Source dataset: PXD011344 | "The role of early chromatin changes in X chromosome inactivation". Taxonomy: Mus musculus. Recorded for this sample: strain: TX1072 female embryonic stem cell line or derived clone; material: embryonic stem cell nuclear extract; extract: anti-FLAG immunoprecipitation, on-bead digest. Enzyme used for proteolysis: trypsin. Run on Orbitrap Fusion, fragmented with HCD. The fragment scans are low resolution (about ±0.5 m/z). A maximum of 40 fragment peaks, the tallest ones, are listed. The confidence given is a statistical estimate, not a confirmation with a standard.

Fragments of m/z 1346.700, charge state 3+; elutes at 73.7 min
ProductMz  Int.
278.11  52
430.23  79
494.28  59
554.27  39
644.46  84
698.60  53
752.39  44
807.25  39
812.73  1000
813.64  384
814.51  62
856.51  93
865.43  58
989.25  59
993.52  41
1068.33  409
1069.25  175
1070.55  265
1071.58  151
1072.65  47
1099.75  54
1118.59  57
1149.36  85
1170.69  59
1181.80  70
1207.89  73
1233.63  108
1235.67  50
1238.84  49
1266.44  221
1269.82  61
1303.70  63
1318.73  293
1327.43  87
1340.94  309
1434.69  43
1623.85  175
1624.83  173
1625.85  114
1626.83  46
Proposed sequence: KLHDEEIQELQAQIQEQHVQIDVDVSKPDLTAALR isolated at M+1
How sure: 30%
Other possibilities: KLHDEEIQELQAQIQEQ(+0.98)HVQIDVDVSKPDLTAALR (confidence 15%); KLHDEEIQELQ(+0.98)AQIQEQHVQIDVDVSKPDLTAALR (confidence 10%); KLHDEEIQELQAQIQ(+0.98)EQHVQIDVDVSKPDLTAALR (confidence 10%)
Annotation (first sequence): [(430.23, "y4"), (494.28, "b4"), (644.46, "y6"), (752.39, "b6"), (807.25, "y15^2"), (856.51, "y8"), (865.43, "b7"), (989.25, "y18^2"), (993.52, "b8"), (1071.58, "y10"), (1072.65, "y10 M+1"), (1099.75, "b18^2"), (1149.36, "b19^2"), (1170.69, "y11"), (1181.80, "y21^2"), (1235.67, "b10"), (1266.44, "y33^3"), (1269.82, "b21^2"), (1303.70, "y34^3"), (1327.43, "b22^2"), (1434.69, "b12")]